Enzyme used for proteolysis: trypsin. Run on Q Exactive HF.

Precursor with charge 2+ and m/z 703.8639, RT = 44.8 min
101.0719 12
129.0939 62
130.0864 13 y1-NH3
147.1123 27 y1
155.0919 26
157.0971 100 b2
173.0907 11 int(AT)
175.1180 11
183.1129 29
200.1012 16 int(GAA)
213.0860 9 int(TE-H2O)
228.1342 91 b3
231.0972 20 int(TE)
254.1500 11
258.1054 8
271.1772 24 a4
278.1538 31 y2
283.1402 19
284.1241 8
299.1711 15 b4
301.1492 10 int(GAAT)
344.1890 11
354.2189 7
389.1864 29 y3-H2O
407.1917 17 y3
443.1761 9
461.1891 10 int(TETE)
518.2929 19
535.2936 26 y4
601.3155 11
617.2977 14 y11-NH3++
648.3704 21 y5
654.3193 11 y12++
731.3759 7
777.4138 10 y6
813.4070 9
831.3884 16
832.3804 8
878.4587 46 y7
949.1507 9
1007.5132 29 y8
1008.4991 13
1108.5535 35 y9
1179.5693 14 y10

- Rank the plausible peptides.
  #1 VGAATETELKEMK - 0.99

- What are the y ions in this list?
  y1, y2, y3, y4, y5, y6, y7, y8, y9, y10 and y12.